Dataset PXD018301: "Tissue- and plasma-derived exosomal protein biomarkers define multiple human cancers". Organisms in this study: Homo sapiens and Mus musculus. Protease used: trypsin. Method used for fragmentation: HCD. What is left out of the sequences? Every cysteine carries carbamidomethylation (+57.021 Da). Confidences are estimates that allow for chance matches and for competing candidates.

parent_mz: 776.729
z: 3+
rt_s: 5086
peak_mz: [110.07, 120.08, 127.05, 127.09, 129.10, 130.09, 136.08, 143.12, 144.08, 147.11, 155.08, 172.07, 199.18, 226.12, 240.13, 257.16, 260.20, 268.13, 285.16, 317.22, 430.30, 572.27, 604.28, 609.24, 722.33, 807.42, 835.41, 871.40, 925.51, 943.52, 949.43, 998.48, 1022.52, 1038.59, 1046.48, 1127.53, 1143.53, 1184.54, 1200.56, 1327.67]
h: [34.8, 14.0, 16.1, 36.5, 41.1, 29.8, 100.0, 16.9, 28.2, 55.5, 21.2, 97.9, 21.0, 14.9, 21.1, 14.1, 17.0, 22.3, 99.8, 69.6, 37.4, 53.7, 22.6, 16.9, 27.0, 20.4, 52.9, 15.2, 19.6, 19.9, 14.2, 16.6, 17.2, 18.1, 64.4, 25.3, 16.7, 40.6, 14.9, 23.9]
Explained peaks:
y1: 147.11
y2: 260.20
y3: 317.22
y4: 430.30
y9: 925.51
y10: 1038.59
y12: 1327.67
y18^2: 1022.52
b2: 172.07
b3: 285.16
y1-18: 129.10
y1-17: 130.09
b3-17: 268.13
b8-17: 871.40
b10-18: 1143.53
b10-18^2: 572.27
a2: 144.08
a3: 257.16
imm H: 110.07
Candidate: NGLLTDHHICEINGQN(-nh3)VIGLK
Confidence in the match: 0.15
Other possibilities: NGLLTDHHICEIN(-nh3)GQNVIGLK [0.15]
Measured neutral mass: 2327.165 Da